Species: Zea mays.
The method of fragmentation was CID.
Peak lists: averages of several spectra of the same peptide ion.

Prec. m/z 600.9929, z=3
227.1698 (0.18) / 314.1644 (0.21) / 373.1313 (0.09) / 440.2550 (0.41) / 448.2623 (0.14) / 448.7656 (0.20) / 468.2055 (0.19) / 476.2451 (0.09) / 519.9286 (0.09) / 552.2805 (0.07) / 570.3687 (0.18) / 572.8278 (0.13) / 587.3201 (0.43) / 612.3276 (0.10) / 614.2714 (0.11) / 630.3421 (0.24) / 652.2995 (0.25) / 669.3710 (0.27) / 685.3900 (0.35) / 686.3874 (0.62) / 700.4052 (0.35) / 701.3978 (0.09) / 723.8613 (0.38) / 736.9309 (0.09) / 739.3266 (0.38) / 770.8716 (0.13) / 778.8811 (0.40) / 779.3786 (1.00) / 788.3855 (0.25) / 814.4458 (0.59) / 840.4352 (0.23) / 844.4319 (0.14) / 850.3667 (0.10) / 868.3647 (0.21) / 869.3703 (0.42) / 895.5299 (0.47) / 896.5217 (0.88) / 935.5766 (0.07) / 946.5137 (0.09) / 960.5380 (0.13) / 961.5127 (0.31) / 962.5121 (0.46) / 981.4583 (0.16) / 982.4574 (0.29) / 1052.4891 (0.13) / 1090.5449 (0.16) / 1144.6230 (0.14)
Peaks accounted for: 440.2550 (y4), 587.3201 (y5), 700.4052 (y6), 814.4458 (y7), 961.5127 (y8), 1090.5449 (y9), 723.8613 (y12^2), 844.4319 (y14^2), 227.1698 (b2), 840.4352 (b7), 778.8811 (y13-H2O^2), 779.3786 (y13-NH3^2), 373.1313 (DQE internal), 701.3978 (y6 13C)
Leading candidate: LLQIDQEFNIFHGVK - firm
Mods: none | Formula: C84H129N21O23 | Calculated monoisotopic mass: 1799.9570 Da | Matched intensity: 38% | Residues the ladder does not order: I4-Q6, H12-K15